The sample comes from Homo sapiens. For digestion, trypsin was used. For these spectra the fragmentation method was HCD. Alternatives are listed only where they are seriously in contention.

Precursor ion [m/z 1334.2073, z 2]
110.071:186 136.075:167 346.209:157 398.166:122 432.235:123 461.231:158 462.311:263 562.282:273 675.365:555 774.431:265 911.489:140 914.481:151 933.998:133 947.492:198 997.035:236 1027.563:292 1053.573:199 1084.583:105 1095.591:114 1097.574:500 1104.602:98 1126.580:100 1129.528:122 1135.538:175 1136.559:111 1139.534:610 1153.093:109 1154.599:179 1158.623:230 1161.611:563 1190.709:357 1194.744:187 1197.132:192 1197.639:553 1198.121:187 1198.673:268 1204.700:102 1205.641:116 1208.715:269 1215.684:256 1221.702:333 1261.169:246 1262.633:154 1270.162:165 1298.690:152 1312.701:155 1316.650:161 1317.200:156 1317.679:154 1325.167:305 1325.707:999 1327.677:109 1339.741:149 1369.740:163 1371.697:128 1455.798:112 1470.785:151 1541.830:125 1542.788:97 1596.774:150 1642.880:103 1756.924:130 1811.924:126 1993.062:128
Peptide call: RQFPNASLIGLTATATNHVLTDAQK
Est. probability: 0.99
PTMs: none
Calculated monoisotopic mass: 2666.4140 Da
Share of listed intensity explained: 50%
Protein match: ATP-dependent DNA helicase Q1 (RECQL, P46063)
Organism: Homo sapiens
Precursor neutral mass: 2666.400 Da
Order taken from the database: R1-F3, P4-L8, L11-A13
Fragment assignments: 1325.707 = parent-NH3(2+); 1161.611 = b22(2+); 675.365 = y6; 1197.639 = y11; 1027.563 = b9; 562.282 = y5; 774.431 = y7; 1261.169 = b24(2+); 997.035 = b19(2+); 1053.573 = b20(2+); 947.492 = b18(2+); 1197.132 = b23(2+); 110.071 = Imm-H; 1369.740 = b13; 461.231 = y4; 346.209 = y3; 1298.690 = y12; 1470.785 = b14; 914.481 = b8; 911.489 = y8; 1756.924 = b17; 1993.062 = b19; 1541.830 = b15; 432.235 = b3; 1095.591 = b21-NH3(2+); 1153.093 = b22-NH3(2+); 1084.583 = b10; 1642.880 = b16; 1126.580 = y10